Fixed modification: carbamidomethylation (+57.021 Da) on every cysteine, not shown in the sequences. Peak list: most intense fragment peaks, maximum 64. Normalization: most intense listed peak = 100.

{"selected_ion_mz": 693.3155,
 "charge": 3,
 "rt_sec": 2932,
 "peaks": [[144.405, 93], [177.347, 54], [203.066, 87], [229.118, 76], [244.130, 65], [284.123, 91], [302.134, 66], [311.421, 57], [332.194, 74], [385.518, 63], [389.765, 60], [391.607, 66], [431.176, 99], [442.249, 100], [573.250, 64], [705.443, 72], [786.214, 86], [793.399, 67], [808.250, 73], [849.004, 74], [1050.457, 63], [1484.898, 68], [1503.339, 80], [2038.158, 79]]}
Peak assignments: 203.07 [b2], 244.13 [y2-17], 284.12 [b3-18], 302.13 [b3], 332.19 [y3], 431.18 [b4], 573.25 [internal-PTTGTD], 1050.46 [y9]
ID: DSVEIQPTTGTDCQDVANK (confidence 0.90)
Calculated monoisotopic mass: 2076.9270 Da
Precursor error: -1.1 ppm
Matched intensity: 34%
Protein match: Fibrinogen gamma chain (FGG, A0A671YIN0)
Protein positions: 163-181
Precursor neutral mass: 2076.925 Da
Stretches of unproven order: D1-S2, I5-G10, T11-V16, A17-K19

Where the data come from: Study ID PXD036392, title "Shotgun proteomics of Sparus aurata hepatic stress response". The sample was sourced from Sparus aurata. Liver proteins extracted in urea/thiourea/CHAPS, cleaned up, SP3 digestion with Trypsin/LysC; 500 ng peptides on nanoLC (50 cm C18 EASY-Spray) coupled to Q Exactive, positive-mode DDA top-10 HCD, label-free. Sample details: material: liver; trial: hypoxia; time: 48 h. Proteolysis was carried out with trypsin. Spectra were acquired on Q Exactive.